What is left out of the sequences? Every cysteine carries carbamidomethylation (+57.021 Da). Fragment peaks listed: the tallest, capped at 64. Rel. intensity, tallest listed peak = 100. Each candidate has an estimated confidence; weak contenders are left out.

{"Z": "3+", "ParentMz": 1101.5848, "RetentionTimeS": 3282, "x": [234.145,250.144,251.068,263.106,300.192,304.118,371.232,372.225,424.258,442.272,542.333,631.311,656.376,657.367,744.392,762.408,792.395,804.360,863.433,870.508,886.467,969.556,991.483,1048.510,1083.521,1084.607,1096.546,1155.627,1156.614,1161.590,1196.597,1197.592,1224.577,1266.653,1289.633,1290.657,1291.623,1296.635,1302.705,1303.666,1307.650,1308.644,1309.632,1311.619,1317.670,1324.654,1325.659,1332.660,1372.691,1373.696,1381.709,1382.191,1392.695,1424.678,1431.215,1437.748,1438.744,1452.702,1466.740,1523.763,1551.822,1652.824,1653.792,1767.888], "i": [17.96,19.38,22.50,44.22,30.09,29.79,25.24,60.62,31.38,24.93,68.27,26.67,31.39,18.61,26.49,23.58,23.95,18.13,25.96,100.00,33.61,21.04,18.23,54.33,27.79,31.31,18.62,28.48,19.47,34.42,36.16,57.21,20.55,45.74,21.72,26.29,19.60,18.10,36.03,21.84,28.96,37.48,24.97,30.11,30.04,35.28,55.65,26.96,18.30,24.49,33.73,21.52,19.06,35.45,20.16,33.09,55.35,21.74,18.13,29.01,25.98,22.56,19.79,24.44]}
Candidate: SVLAAVETPIEEGLKIEAYQLGQAMSTTPGAK (0.90)
Modifications: none
Monoisotopic mass: 3301.7116 Da
Bond coverage: 15 of 31
Stretches of unproven order: S1-L3, E7-T8, P9-I16, M25-T28, P29-K32
Marked peaks: b3 = 300.192, b4 = 371.232, y4 = 372.225, b5-H2O = 424.258, b5 = 442.272, y8 = 792.395, y9 = 863.433, y10 = 991.483, y11 = 1048.510, b22^2 = 1156.614, y12 = 1161.590, y24^2 = 1266.653, y13 = 1289.633, y25-NH3^2 = 1308.644, y26-H2O^2 = 1372.691, y26^2 = 1381.709, y27^2 = 1431.215, y14 = 1452.702, y28^2 = 1466.740, y15 = 1523.763, y16 = 1652.824

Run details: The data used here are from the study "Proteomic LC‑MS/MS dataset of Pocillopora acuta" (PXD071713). Species sampled: Pocillopora acuta. The peptides come from proteins digested with trypsin. Instrument = Q Exactive HF; fragmentation = HCD.